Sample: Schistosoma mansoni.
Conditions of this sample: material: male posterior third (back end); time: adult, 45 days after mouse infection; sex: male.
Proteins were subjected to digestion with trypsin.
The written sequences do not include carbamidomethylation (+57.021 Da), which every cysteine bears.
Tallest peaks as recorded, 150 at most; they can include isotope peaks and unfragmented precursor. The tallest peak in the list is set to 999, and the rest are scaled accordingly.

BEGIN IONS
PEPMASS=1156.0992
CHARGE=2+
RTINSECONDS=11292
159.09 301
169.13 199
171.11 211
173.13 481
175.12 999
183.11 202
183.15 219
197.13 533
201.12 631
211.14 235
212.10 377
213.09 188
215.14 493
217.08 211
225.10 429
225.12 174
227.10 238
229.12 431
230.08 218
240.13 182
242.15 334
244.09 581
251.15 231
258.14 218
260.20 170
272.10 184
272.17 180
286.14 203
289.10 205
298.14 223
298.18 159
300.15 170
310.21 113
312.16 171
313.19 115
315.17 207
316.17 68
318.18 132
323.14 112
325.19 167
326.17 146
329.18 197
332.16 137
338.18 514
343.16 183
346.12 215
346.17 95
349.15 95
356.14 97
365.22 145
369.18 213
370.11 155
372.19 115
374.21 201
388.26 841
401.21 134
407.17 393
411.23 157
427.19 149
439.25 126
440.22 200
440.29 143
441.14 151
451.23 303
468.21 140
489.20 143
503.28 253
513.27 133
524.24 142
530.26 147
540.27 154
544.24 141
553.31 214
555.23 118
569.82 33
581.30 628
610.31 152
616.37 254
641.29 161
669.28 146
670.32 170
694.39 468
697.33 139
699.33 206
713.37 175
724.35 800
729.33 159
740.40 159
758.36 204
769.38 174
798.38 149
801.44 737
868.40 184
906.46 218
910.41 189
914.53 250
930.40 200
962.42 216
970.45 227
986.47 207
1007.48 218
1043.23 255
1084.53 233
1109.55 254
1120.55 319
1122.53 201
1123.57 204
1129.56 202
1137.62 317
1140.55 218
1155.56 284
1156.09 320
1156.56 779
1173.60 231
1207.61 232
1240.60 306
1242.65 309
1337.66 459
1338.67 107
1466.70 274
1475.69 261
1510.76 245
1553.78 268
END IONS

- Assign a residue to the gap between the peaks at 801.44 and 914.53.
  A residue mass of 113.08, that of leucine or isoleucine (L/I), matches the observed gap of 113.09.

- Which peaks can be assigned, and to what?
  227.10 b2-NH3; 260.20 y2; 388.26 y4; 440.22 a4; 468.21 b4; 503.28 y5; 553.31 a5; 581.30 b5; 616.37 y6; 641.29 b11-NH3^2+; 694.39 b6; 699.33 b12^2+; 801.44 y8; 914.53 y9; 970.45 b8; 1156.09 prec^2+; 1242.65 y12; 1510.76 b13

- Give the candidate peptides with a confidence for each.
  1. DKSHLIM(ox)EVDNVLGQLDGALK 99%

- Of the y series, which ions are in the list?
  y2, y4, y5, y6, y8, y9 and y12.

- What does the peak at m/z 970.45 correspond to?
  At m/z 970.45 the ion is b8, which denotes the first 8 residues (DKSHLIME), charge 1+.

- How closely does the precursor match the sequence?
  That is an error of -2.2 ppm, since the calculated m/z is 1156.1017.